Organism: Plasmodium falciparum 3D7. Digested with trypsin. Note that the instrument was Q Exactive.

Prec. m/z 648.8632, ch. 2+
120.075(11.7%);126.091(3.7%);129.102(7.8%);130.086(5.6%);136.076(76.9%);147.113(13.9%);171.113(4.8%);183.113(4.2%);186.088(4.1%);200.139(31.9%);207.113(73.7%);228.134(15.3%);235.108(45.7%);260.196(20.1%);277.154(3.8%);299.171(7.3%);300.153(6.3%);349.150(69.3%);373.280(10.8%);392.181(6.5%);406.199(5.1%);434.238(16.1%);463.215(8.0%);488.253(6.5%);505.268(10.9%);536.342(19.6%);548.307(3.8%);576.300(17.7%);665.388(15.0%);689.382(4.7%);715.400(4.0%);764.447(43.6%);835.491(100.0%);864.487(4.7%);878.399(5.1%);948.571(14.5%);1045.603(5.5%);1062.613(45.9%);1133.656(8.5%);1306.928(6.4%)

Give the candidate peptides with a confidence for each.
YANIAVEYLLK
Conf.: very strong
Runners-up: none close

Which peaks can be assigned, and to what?
y1-H2O+ (129.102) | y1-NH3+ (130.086) | immonium Y (136.076) | y1+ (147.113) | int AV (171.113) | int AN (186.088) | int NI-CO (200.139) | a2+ (207.113) | int NI (228.134) | b2+ (235.108) | y2+ (260.196) | int YL (277.154) | int ANI (299.171) | int AVE (300.153) | b3+ (349.150) | y3+ (373.280) | int VEY (392.181) | int EYL (406.199) | int AVEY (463.215) | int VEYL (505.268) | y4+ (536.342) | y5+ (665.388) | y6+ (764.447) | y7+ (835.491) | y8+ (948.571) | y9-NH3+ (1045.603) | y9+ (1062.613) | y10+ (1133.656)